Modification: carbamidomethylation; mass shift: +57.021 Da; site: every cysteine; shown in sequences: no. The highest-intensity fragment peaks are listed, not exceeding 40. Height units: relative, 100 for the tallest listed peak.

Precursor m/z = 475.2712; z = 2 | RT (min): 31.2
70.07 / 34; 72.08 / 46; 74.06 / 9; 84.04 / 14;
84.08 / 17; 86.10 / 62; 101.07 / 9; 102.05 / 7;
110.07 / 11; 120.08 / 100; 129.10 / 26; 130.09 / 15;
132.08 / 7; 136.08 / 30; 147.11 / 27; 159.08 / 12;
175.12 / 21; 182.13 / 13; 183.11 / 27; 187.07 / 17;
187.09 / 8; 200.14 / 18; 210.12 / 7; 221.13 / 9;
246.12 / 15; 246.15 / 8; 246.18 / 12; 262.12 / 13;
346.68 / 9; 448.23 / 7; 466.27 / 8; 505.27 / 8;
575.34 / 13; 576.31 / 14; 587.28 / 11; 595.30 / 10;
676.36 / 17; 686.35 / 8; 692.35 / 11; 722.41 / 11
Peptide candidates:
* QVFTEVVK (99%)
Formula: C44H72N10O13; Theoretical neutral mass: 948.5280 Da; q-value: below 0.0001
Assignments: imm V at 72.08 | imm T at 74.06 | imm E-H2O at 84.04 | imm K-NH3 at 84.08 | a1 at 101.07 | imm E at 102.05 | imm F at 120.08 | y1-H2O at 129.10 | y1-NH3 at 130.09 | y1 at 147.11 | a2 at 200.14 | b2-H2O at 210.12 | y2 at 246.18 | parent-H2O^2 at 466.27 | y5 at 575.34 | b5-H2O at 587.28 | b6-H2O at 686.35 | y6 at 722.41

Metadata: The sample comes from Phaeodactylum tricornutum. Conditions of this sample: material: cells. The protease here was trypsin. Tandem mass spectra were obtained on Q Exactive Plus.